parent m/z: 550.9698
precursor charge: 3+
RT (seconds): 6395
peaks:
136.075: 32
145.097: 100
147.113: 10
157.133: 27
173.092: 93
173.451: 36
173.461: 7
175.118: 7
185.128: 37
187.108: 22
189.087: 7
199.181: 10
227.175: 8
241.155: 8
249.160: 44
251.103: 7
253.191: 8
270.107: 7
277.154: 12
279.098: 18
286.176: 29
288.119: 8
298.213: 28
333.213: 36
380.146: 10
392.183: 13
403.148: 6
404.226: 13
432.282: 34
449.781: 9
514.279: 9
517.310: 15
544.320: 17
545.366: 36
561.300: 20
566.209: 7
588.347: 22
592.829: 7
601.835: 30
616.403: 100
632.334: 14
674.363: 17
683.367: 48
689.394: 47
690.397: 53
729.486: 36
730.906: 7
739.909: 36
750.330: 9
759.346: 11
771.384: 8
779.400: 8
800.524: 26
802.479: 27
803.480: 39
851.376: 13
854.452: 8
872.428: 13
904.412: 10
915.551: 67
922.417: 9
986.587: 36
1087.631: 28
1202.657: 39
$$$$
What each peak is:
y(1) +K	147.113
y(2) +K(cm)	333.213
y(3) +V	432.282
y(4) +L	545.366
y(5) +A	616.403
y(6) +I	729.486
y(7) +A	800.524
y(8) +D	915.551
y(9) +A	986.587
y(10) +T	1087.631
y(10)(2+)	544.320
y(11) +D	1202.657
y(11)(2+)	601.835
y(12)(2+) +Y	683.367
y(13)(2+) +L	739.909
b(2) +TA	173.092
b(3) +L	286.176
b(8)	851.376
b(9) +A	922.417
y(11)-H2O(2+)	592.829
y(12)-H2O(2+)	674.363
y(13)-H2O(2+)	730.906
b(9)-H2O	904.412
a(2)	145.097
int(AL-CO)	157.133
int(AL)	185.128
int(LY-CO)	249.160
int(YD-CO)	251.103
int(DTA-H2O)	270.107
int(LY)	277.154
int(YD)	279.098
int(DTA)	288.119
int(IAL)	298.213
int(YDT)	380.146
int(LYD)	392.183
int(DTAD)	403.148
imm(Y)	136.075
Proposed peptides:
1) TALYDTADAIALVK(cm)K, probability 45%
2) TALYDTADAIALVKK(cm), probability 30%
The doubt is over which residue is modified.

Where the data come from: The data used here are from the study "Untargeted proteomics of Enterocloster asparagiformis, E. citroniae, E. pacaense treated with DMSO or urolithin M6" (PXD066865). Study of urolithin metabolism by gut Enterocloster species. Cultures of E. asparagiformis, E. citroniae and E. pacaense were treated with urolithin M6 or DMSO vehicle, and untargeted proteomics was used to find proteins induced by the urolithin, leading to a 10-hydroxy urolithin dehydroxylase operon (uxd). Sample details: material: cell lysate; treatment: vehicle (DMSO); time: 4 h. Peptides were produced with trypsin as the protease. The experiment used Orbitrap Fusion as its mass spectrometer.